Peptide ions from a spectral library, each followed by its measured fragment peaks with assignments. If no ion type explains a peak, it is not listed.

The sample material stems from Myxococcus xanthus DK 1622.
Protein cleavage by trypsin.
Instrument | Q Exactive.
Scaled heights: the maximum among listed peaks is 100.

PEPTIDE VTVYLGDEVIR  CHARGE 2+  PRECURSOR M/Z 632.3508
m/z 102.0554: 7 <imm(E)>
m/z 136.0758: 32 <imm(Y)>
m/z 173.1285: 53 <a2>
m/z 175.1192: 34 <y1>
m/z 183.1130: 48 <b2-H2O>
m/z 201.1235: 48 <b2>
m/z 235.1442: 21 <int VY-CO>
m/z 249.1597: 13 <int YL-CO>
m/z 263.1391: 15 <int VY>
m/z 277.1543: 10 <int YL>
m/z 282.1813: 56 <b3-H2O>
m/z 288.2020: 6 <y2>
m/z 300.1926: 10 <b3>
m/z 346.1765: 4 <int TVY-H2O>
m/z 364.1881: 10 <int TVY>
m/z 387.2715: 7 <y3>
m/z 477.2713: 3 <int TVYL>
m/z 516.3163: 27 <y4>
m/z 688.3628: 100 <y6>
m/z 801.4464: 73 <y7>
m/z 964.5099: 94 <y8>
m/z 1063.5813: 38 <y9>
m/z 1164.6362: 8 <y10>
Confidence: 99%

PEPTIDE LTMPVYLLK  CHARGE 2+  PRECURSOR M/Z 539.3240
m/z 84.0814: 5 <imm(K-NH3)>
m/z 86.0971: 100 <imm(L/I)>
m/z 104.0533: 33 <imm(M)>
m/z 129.1024: 8 <y1-H2O>
m/z 130.0864: 2 <y1-NH3>
m/z 136.0756: 3 <imm(Y)>
m/z 147.1128: 4 <y1>
m/z 187.1442: 19 <a2>
m/z 197.1286: 18 <b2-H2O>
m/z 199.1798: 5 <int LL-CO>
m/z 215.1391: 17 <b2>
m/z 227.1750: 4 <int LL>
m/z 260.1964: 4 <y2>
m/z 328.1668: 2 <b3-H2O>
m/z 360.1916: 10 <int PVY>
m/z 366.7358: 6 <y6^2+>
m/z 473.2766: 9 <int PVYL>
m/z 536.3477: 5 <y4>
m/z 586.3598: 4 <int PVYLL>
m/z 635.4169: 2 <y5>
m/z 732.4631: 20 <y6>
m/z 863.5010: 7 <y7>
m/z 964.5468: 3 <y8>
Confidence: 99%

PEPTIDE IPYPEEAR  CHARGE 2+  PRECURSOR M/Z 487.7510
m/z 70.0660: 80 <imm(P)>
m/z 84.0451: 7 <imm(E-H2O)>
m/z 86.0971: 70 <imm(L/I)>
m/z 102.0555: 8 <imm(E)>
m/z 112.0873: 5 <imm(R-NH3)>
m/z 136.0758: 24 <imm(Y)>
m/z 158.0927: 7 <y1-NH3>
m/z 175.1189: 36 <y1>
m/z 183.1493: 15 <a2>
m/z 201.0870: 5 <int EA>
m/z 211.1440: 21 <b2>
m/z 227.1022: 3 <int PE>
m/z 233.1284: 69 <int PY-CO>
m/z 246.1564: 15 <y2>
m/z 261.1233: 25 <int PY>
m/z 301.1505: 23 <y5^2+>
m/z 356.1449: 3 <int PEE>
m/z 374.2073: 3 <b3>
m/z 375.1979: 4 <y3>
m/z 382.6825: 3 <y6^2+>
m/z 431.2092: 9 <y7^2+>
m/z 504.2410: 4 <y4>
m/z 584.2714: 1 <y5-NH3>
m/z 601.2940: 100 <y5>
m/z 764.3572: 25 <y6>
m/z 861.4099: 16 <y7>
Confidence: 99%

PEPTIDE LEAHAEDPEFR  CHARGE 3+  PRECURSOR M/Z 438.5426
m/z 102.0553: 30 <imm(E)>
m/z 110.0717: 75 <imm(H)>
m/z 120.0812: 67 <imm(F)>
m/z 158.0926: 13 <y1-NH3>
m/z 175.1189: 41 <y1>
m/z 215.1391: 43 <a2>
m/z 243.1343: 12 <b2>
m/z 274.6457: 23 <y4^2+>
m/z 320.1352: 15 <int EAH-H2O>
m/z 322.1877: 55 <y2>
m/z 338.1454: 25 <int EAH>
m/z 409.1805: 7 <int EAHA>
m/z 451.2291: 15 <b4>
m/z 453.1732: 13 <int HAED>
m/z 500.7268: 21 <y8^2+>
m/z 548.2825: 100 <y4>
m/z 600.7693: 13 <y10^2+>
m/z 766.3323: 7 <b7>
m/z 792.3470: 12 <y6>
m/z 863.3922: 27 <b8>
Confidence: 99%

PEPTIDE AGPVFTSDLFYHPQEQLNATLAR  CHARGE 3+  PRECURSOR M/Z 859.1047
m/z 187.1434: 5 <int TL-CO>
m/z 197.1284: 29 <int PV>
m/z 215.1405: 4 <int TL>
m/z 226.1190: 33 <b3>
m/z 228.1353: 10 <int LN>
m/z 246.1564: 5 <y2>
m/z 254.1493: 6 <int GPV>
m/z 297.1919: 41 <a4>
m/z 301.1292: 4 <int YH>
m/z 325.1870: 18 <b4>
m/z 344.1981: 3 <int PVF>
m/z 359.2411: 3 <y3>
m/z 427.2326: 6 <int QLNA>
m/z 444.2601: 4 <a5>
m/z 451.1826: 3 <int FTSD>
m/z 463.2171: 3 <int SDLF>
m/z 472.2571: 6 <b5>
m/z 620.8329: 15 <y11^2+>
m/z 645.3608: 4 <y6>
m/z 680.8602: 4 <y12-NH3^2+>
m/z 689.3641: 17 <y12^2+>
m/z 844.4270: 6 <y14^2+>
m/z 900.9686: 17 <y15^2+>
m/z 1002.0009: 24 <y17^2+>
m/z 1052.5275: 39 <y18^2+>
m/z 1117.0657: 6 <y19-H2O^2+>
m/z 1117.5533: 13 <y19-NH3^2+>
m/z 1126.0613: 55 <y19^2+>
m/z 1240.6660: 100 <y11>
m/z 1377.7178: 19 <y12>
m/z 1540.7765: 11 <y13>
Confidence: 99%

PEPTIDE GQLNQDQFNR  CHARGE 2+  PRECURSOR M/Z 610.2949
m/z 86.0972: 38 <imm(L/I)>
m/z 87.0562: 2 <imm(N)>
m/z 88.0398: 2 <imm(D)>
m/z 101.0715: 7 <imm(Q)>
m/z 120.0810: 2 <imm(F)>
m/z 158.0922: 6 <a2>
m/z 169.0608: 36 <b2-NH3>
m/z 175.1189: 19 <y1>
m/z 186.0874: 100 <b2>
m/z 200.1398: 2 <int LN-CO>
m/z 228.1342: 5 <int LN>
m/z 243.1091: 3 <int NQ>
m/z 272.1354: 2 <y2-NH3>
m/z 289.1619: 15 <y2>
m/z 299.1725: 9 <b3>
m/z 396.1873: 5 <b4-NH3>
m/z 413.2119: 2 <b4>
m/z 436.2306: 11 <y3>
m/z 546.2809: 2 <y4-H2O>
m/z 547.2635: 3 <y4-NH3>
m/z 564.2896: 22 <y4>
m/z 662.2897: 2 <y5-NH3>
m/z 679.3145: 25 <y5>
m/z 807.3743: 21 <y6>
m/z 904.3884: 7 <y7-NH3>
m/z 921.4194: 39 <y7>
m/z 1017.4667: 5 <y8-NH3>
m/z 1034.5037: 31 <y8>
Confidence: 99%